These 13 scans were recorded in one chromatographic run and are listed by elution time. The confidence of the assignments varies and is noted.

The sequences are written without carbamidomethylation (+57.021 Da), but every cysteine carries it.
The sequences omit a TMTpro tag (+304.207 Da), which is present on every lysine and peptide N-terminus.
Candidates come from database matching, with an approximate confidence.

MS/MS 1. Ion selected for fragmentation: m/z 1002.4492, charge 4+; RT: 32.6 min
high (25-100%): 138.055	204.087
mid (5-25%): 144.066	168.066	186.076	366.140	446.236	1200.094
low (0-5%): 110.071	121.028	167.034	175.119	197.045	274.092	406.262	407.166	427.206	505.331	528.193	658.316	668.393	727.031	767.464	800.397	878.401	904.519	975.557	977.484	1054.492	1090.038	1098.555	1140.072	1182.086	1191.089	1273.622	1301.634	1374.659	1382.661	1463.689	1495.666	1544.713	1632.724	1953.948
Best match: TVYVHANQTGYPDPSSR, glycosylated (about 1810 Da of glycan, composition uncertain), taking the precursor as the M+1 isotope peak
Assignment confidence: good, 90%
Fragment assignments:
imm H: 110.07
HexNAc fragment: 138.06
HexNAc fragment: 144.07
HexNAc-2H2O: 168.07
y(1): 175.12
HexNAc-H2O: 186.08
HexNAc: 204.09
HexHexNAc: 366.14
b(1): 406.26
y(4): 446.24
b(2): 505.33
Hex2HexNAc: 528.19
y(6): 658.32
b(3): 668.39
b(4): 767.46
Y1(3+): 800.40
y(8): 878.40
b(5): 904.52
b(6): 975.56
Y0(2+): 1098.56
Y1(2+): 1200.09
Y2(2+): 1301.63
Y2+Fuc(2+): 1374.66
Y3(2+): 1382.66
Y4(2+): 1463.69
Y5(2+): 1544.71

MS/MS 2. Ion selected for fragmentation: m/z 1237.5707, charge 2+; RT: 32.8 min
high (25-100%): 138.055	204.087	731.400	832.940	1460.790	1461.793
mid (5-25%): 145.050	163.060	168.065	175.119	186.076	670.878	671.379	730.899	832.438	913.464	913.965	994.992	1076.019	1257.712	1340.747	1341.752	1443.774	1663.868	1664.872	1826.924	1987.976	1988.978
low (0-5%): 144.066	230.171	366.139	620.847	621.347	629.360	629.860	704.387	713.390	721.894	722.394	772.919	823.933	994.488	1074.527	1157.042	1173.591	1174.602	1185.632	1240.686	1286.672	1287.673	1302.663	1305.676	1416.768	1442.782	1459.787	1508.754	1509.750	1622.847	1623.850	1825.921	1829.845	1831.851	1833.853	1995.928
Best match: N[+1216.4229]TTSYVLR
Assignment confidence: good, 90%
Bonds covered: 2 of 7
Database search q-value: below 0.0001
Source protein: Tenascin (TNC, P24821)
Fragment assignments:
HexNAc fragment: 138.06
HexNAc fragment: 144.07
HexNAc-2H2O: 168.07
y(1): 175.12
HexNAc-H2O: 186.08
HexNAc: 204.09
HexHexNAc: 366.14
b(3): 621.35
Y0(2+): 629.36
Y1(2+): 730.90
Y1(2+) 13C: 731.40
Y2(2+): 832.44
Y3(2+): 913.46
Y4(2+): 994.49
Y0: 1257.71
Y1: 1460.79
Y1 13C: 1461.79
Y2: 1663.87
Y3: 1825.92
Y4: 1987.98

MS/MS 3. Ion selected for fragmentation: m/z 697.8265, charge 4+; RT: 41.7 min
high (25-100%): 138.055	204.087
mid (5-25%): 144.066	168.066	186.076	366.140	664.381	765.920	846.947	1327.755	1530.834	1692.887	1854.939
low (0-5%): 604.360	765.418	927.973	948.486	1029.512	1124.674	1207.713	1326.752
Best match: no confident match

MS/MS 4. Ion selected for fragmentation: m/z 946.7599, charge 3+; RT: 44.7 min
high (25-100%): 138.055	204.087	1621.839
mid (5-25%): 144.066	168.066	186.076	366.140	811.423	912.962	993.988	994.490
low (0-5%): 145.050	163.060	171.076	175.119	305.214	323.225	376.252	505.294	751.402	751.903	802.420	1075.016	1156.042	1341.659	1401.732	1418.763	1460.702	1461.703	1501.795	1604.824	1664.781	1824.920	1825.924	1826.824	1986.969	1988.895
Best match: AEFN[+1419.5022]LTTYR
Assignment confidence: good, 90%
Bonds covered: 3 of 8
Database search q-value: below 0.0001
Source protein: Collagen alpha-6(VI) chain (COL6A6, A6NMZ7)
Fragment assignments:
HexNAc fragment: 138.06
HexNAc fragment: 144.07
HexNAc-2H2O: 168.07
y(1): 175.12
HexNAc-H2O: 186.08
HexNAc: 204.09
cleaved tag: 305.21
HexHexNAc: 366.14
b(1): 376.25
b(2): 505.29
Y1(2+): 811.42
Y2(2+): 912.96
Y3(2+): 993.99
Y3(2+) 13C: 994.49
Y4(2+): 1075.02
Y5(2+): 1156.04
Y0: 1418.76
Y1: 1621.84
Y2: 1824.92
Y2 13C: 1825.92
Y3: 1986.97

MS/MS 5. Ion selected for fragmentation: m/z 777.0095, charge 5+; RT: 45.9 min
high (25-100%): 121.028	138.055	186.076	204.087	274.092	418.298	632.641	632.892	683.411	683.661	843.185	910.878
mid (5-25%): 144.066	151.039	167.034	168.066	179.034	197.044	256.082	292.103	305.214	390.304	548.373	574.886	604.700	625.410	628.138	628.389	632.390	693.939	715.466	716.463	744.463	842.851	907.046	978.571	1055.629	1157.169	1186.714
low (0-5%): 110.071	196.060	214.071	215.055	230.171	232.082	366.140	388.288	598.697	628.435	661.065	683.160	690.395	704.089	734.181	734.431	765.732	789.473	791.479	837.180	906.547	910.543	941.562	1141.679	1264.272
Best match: IPLSPEVTHTKPAPK plus O-linked sugar of composition HexNAc3Hex1NeuAc2 (+1353.482 Da), site not determined
Assignment confidence: good, 90%
Fragment assignments:
imm H: 110.07
HexNAc fragment: 138.06
HexNAc fragment: 144.07
HexNAc-2H2O: 168.07
HexNAc-H2O: 186.08
HexNAc: 204.09
NeuAc-H2O: 274.09
NeuAc: 292.10
cleaved tag: 305.21
HexHexNAc: 366.14
a(1): 390.30
b(1): 418.30
y(2): 548.37
y(5)(2+): 574.89
b(11)(3+): 604.70
y(6)(2+): 625.41
b(3): 628.44
Y0(4+): 632.64
Y0(4+) 13C: 632.89
Y1(4+): 683.41
Y1(4+) 13C: 683.66
b(10)(2+): 690.40
y(7)(2+): 693.94
y(14)(3+): 704.09
b(4): 715.47
y(4): 716.46
y(8)(2+): 744.46
Y0(3+): 843.19
b(11)(2+): 906.55
y(11)(2+): 907.05
Y1(3+): 910.88
b(6): 941.56
y(14)(2+): 1055.63
b(8): 1141.68
Y0(2+): 1264.27

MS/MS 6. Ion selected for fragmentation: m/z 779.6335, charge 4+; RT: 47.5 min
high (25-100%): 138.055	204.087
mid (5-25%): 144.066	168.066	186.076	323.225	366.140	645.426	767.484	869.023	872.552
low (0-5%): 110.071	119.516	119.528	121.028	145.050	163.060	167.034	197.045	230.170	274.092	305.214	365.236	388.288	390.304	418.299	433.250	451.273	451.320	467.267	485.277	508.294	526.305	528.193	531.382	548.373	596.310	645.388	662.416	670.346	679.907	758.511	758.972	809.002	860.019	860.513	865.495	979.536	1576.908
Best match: LLNINPN[+1581.5551]K
Assignment confidence: good, 90%
Bonds covered: 6 of 7
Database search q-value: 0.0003
Source protein: Lysosome-associated membrane glycoprotein 1 (LAMP1, P11279)
Fragment assignments:
HexNAc fragment: 138.06
HexNAc fragment: 144.07
HexNAc-2H2O: 168.07
HexNAc-H2O: 186.08
HexNAc: 204.09
cleaved tag: 305.21
HexHexNAc: 366.14
a(1): 390.30
b(1): 418.30
y(1): 451.32
Hex2HexNAc: 528.19
b(2): 531.38
y(3)-NH3: 645.39
b(3): 645.43
y(3): 662.42
b(4): 758.51
Y0(2+): 767.48
Y1(2+): 869.02
b(5): 872.55

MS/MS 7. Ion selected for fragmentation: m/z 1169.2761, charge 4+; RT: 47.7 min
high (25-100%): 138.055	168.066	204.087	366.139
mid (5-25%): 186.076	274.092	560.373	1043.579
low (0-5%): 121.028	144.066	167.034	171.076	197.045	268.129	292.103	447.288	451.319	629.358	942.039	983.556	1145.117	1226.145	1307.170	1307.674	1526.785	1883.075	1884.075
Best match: AAIPSALDTNSSK, glycosylated (about 2791 Da of glycan, composition uncertain)
Assignment confidence: good, 90%
Fragment assignments:
HexNAc fragment: 138.06
HexNAc fragment: 144.07
HexNAc-2H2O: 168.07
HexNAc-H2O: 186.08
HexNAc: 204.09
HexHexNAc: 366.14
b(2): 447.29
y(1): 451.32
b(3): 560.37
Y0(2+): 942.04
Y1(2+): 1043.58
Y2(2+): 1145.12
Y3(2+): 1226.15
Y4(2+): 1307.17
Y4(2+) 13C: 1307.67
Y0: 1883.08
Y0 13C: 1884.08

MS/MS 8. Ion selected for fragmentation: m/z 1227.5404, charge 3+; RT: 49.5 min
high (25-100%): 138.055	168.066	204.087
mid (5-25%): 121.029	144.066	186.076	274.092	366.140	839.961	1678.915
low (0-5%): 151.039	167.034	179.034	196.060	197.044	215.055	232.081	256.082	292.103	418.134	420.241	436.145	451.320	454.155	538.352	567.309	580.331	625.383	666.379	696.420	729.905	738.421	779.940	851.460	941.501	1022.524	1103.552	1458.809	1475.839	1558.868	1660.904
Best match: DFVN[+2204.7724]ASSK
Assignment confidence: good, 90%
Bonds covered: 7 of 7
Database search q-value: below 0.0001
Source protein: Heparin cofactor 2 (SERPIND1, P05546)
Fragment assignments:
HexNAc fragment: 138.06
HexNAc fragment: 144.07
HexNAc-2H2O: 168.07
HexNAc-H2O: 186.08
HexNAc: 204.09
NeuAc-H2O: 274.09
NeuAc: 292.10
HexHexNAc: 366.14
b(1): 420.24
y(1): 451.32
y(2): 538.35
b(2): 567.31
y(3): 625.38
b(3): 666.38
y(4): 696.42
Y0(2+): 738.42
Y1(2+): 839.96
b(5): 851.46
Y2(2+): 941.50
Y3(2+): 1022.52
Y4(2+): 1103.55
Y0: 1475.84
Y1: 1678.92

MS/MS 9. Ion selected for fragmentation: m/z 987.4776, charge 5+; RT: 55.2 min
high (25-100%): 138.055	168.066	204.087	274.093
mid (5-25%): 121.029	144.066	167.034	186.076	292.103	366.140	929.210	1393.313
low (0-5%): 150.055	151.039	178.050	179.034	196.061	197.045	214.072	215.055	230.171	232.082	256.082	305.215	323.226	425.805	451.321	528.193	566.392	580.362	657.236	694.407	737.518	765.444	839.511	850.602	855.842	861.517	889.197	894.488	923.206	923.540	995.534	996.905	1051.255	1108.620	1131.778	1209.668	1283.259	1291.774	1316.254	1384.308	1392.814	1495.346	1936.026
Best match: KIPAINQTITEANEK carrying about 2351 Da of N-glycan of unsettled composition
Assignment confidence: good, 90%
Fragment assignments:
HexNAc fragment: 138.06
HexNAc fragment: 144.07
HexNAc-2H2O: 168.07
HexNAc-H2O: 186.08
HexNAc: 204.09
cleaved tag: 305.22
HexHexNAc: 366.14
b(2)(2+): 425.81
y(1): 451.32
Hex2HexNAc: 528.19
b(5)(2+): 566.39
y(2): 580.36
y(3): 694.41
b(1): 737.52
y(4): 765.44
b(2): 850.60
Y0(3+): 861.52
y(5): 894.49
Y1(3+): 929.21
y(6): 995.53
Y2(3+): 996.91
y(7): 1108.62
b(5): 1131.78
y(8): 1209.67
Y0(2+): 1291.77
Y1(2+): 1393.31

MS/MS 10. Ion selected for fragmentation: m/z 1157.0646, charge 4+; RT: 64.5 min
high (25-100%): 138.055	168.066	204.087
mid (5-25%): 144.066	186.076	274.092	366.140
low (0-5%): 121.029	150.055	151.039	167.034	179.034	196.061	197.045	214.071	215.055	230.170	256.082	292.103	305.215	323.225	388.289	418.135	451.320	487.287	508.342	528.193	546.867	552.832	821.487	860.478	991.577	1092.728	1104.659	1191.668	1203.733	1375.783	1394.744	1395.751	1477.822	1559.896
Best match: unknown

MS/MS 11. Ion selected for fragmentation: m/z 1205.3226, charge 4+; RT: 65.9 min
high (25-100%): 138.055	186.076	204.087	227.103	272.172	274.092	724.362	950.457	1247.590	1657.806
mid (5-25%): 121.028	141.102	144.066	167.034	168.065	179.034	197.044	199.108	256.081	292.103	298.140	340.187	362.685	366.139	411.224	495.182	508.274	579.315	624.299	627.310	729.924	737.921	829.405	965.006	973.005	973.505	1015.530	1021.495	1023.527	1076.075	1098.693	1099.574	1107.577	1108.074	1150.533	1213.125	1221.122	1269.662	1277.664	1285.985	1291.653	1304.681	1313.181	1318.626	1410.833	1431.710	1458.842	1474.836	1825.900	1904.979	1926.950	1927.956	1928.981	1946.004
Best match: none found

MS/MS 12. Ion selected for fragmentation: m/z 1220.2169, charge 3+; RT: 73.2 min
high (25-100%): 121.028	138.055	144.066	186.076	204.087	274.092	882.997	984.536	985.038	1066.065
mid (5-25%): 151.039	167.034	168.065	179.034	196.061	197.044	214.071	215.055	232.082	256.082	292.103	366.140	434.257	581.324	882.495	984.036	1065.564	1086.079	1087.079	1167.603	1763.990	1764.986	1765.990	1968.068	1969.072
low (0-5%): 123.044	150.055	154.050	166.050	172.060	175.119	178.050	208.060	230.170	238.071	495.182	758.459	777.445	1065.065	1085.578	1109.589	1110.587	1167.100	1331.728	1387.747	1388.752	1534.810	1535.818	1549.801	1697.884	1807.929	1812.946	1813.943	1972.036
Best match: unknown

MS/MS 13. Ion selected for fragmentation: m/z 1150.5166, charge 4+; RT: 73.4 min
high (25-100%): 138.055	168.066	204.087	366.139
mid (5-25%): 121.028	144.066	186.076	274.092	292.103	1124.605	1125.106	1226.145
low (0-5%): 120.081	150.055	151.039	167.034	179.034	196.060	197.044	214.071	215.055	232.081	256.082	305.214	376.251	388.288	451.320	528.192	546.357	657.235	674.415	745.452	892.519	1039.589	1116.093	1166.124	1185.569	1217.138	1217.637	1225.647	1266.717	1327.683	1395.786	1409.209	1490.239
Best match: AGLQAFFQVQECNK, glycosylated (about 2351 Da of glycan, composition uncertain)
Assignment confidence: good, 90%
Fragment assignments:
imm F: 120.08
HexNAc fragment: 138.06
HexNAc fragment: 144.07
HexNAc-2H2O: 168.07
HexNAc-H2O: 186.08
HexNAc: 204.09
cleaved tag: 305.21
HexHexNAc: 366.14
b(1): 376.25
y(1): 451.32
Hex2HexNAc: 528.19
b(3): 546.36
b(4): 674.42
b(5): 745.45
b(6): 892.52
b(7): 1039.59
Y0(2+): 1124.61
Y0(2+) 13C: 1125.11
Y1(2+): 1226.15
b(9): 1266.72
Y2(2+): 1327.68

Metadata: The origin of the sample is Homo sapiens. Sample conditions: material: aortic valve leaflet; extract: guanidine HCl extract, glycopeptide enriched (HILIC-Z); multiplexed groups: control valve, noncalcified and calcified regions of diseased valve, pooled reference. Enzyme used for proteolysis: trypsin. Tandem mass spectra were obtained on Orbitrap Ascend by means of HCD fragmentation.